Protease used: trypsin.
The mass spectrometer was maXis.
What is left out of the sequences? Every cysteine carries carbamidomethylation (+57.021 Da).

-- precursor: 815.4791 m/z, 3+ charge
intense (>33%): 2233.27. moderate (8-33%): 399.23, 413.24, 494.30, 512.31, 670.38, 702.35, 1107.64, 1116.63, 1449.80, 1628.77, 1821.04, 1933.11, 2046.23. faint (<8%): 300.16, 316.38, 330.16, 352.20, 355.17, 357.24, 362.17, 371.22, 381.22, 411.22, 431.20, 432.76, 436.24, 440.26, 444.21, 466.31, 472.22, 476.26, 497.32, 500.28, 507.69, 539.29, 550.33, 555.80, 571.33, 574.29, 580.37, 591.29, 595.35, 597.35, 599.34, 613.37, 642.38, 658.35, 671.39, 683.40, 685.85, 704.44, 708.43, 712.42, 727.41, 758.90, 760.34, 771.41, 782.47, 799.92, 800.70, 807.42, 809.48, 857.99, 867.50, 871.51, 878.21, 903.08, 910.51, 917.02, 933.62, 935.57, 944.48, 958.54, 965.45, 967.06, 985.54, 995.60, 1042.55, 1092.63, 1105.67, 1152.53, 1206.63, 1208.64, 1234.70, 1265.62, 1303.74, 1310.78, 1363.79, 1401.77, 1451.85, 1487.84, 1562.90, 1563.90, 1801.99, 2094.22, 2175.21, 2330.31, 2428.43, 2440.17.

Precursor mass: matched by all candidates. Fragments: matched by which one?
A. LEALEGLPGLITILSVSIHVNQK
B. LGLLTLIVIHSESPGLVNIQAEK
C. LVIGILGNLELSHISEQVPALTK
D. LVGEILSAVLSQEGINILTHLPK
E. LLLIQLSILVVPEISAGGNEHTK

The answer is LVGEILSAVLSQEGINILTHLPK, option D. The counts of b and y ions that match are 2 for A, 0 for B, 2 for C, 19 for D and 0 for E.

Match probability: 99%
Ions assigned: y3 357.24; y4 494.30; y5 595.35; y6 708.43; y8 935.57; y10 1105.67; y11 1234.70; y13 1449.80; y14 1562.90; y17^2 910.51; y18 1933.11; y18^2 967.06; y19 2046.23; y20 2175.21; y21^2 1116.63; b4 399.23; b5 512.31; b7 712.42; b10 995.60; y16-18^2 857.99; y17-18 1801.99; y18-17^2 958.54; y21-18^2 1107.64; b4-18 381.22; b21-17^2 1092.63; parent-18^3 809.48; int GEI 300.16; int LTH 352.20; int GEIL 413.24; y14 isotope 1563.90